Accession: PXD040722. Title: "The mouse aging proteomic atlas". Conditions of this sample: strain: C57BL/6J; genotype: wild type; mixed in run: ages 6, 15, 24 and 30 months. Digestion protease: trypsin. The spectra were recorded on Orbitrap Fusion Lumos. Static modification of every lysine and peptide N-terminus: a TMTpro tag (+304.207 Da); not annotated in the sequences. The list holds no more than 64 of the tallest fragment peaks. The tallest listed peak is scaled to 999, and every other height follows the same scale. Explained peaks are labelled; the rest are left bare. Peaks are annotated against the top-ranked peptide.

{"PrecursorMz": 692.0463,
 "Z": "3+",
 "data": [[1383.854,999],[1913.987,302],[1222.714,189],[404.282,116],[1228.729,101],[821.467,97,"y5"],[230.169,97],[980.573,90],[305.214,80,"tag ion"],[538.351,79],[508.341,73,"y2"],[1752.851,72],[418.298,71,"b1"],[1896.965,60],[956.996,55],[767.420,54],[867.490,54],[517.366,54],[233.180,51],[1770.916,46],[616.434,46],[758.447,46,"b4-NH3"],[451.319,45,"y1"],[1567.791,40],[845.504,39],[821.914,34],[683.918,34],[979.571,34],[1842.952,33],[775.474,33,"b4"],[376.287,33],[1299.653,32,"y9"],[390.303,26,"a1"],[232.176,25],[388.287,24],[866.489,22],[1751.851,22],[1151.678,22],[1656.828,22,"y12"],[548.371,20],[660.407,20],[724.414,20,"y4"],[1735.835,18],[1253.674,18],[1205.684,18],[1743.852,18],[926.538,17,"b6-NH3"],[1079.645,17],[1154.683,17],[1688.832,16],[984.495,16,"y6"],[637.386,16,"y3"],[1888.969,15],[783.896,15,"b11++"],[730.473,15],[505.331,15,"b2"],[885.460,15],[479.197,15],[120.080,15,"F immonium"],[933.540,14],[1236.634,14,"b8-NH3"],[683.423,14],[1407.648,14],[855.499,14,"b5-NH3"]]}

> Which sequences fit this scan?
ISNRPAFM[+31.9898]PSEGK - 90%

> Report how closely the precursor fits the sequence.
The calculated m/z equals 692.0464; accordingly, the error equals -0.2 ppm.

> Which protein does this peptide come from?
Alpha-actinin-2 (Actn2, Q9JI91), residues 354 to 366.

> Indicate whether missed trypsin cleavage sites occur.
Count: 0.

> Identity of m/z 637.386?
That peak, m/z 637.386, is y3: the last 3 residues (EGK), charge 1+.